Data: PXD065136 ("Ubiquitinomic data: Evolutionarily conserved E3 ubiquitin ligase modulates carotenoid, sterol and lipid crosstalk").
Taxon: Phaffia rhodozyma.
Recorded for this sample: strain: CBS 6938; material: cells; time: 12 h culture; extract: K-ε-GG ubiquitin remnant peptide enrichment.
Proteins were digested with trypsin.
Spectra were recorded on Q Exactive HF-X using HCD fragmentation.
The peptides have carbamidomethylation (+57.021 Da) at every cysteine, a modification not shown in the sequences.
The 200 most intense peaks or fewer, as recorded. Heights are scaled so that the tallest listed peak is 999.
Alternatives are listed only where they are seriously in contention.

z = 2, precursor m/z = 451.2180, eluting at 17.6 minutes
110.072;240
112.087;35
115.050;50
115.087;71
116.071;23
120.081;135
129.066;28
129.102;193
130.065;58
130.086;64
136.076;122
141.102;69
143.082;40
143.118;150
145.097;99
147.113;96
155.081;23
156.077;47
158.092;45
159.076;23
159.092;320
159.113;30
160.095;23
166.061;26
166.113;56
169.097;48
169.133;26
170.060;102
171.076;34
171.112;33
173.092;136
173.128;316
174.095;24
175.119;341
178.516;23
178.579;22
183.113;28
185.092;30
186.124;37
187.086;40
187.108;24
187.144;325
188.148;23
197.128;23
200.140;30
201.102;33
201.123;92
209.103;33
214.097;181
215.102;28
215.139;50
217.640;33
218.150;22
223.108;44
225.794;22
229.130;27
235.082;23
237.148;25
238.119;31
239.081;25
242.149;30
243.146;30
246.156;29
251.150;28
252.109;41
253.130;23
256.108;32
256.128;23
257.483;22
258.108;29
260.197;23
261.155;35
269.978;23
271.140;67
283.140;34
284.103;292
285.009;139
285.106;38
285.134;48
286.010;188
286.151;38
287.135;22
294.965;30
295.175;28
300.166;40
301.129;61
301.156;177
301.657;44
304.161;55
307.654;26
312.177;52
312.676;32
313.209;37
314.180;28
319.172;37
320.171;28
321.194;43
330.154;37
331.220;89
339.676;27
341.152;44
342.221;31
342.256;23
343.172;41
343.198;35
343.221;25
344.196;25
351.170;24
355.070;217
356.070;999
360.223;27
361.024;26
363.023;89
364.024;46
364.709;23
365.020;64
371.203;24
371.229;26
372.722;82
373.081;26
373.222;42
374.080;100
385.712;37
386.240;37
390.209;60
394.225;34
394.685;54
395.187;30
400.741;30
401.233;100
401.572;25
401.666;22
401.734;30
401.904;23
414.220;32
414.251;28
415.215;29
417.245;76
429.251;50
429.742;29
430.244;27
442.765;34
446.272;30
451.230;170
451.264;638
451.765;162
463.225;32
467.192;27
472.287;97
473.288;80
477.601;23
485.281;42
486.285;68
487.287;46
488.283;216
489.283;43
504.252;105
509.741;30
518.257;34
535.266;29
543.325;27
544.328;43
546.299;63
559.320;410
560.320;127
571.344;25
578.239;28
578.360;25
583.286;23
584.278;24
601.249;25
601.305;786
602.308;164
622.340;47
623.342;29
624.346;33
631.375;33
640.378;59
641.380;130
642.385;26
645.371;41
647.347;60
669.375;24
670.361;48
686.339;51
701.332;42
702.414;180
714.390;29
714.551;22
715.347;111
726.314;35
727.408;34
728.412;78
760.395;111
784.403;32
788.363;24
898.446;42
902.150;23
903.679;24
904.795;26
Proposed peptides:
* WNPGQGSR (confidence 99%)
Molecular formula: C38H56N14O12
Calculated mass: 900.4202 Da
Error: +1.4 ppm
Share of listed intensity explained: 18%
Cleavages seen: 5 of 7
Source protein: Pre-mRNA-splicing factor SLT11 (A0A0F7SX95)
Position in protein: 54-61
Precursor neutral mass: 900.421 Da
Residues whose order the peaks leave open: G4-Q5, G6-S7
Peak annotations: 112.087 -> immonium R-NH3, 158.092 -> y1-NH3, 159.092 -> immonium W, 160.095 -> immonium W iso1, 175.119 -> y1, 283.140 -> int. PGQ, 284.103 -> b2-NH3, 285.106 -> b2-NH3 iso1, 301.129 -> b2, 301.156 -> y6++, 301.657 -> y6++ iso1, 319.172 -> y3, 504.252 -> y5, 584.278 -> y6-NH3, 601.305 -> y6, 602.308 -> y6 iso1, 715.347 -> y7
Apparently also in the isolation window: GLFHNHSNTVAR, charge 3, m/z 451.57; its peaks: 171.112 -> b2, 246.156 -> y2, 446.272 -> y4, 647.347 -> y6, 784.403 -> y7, 898.446 -> y8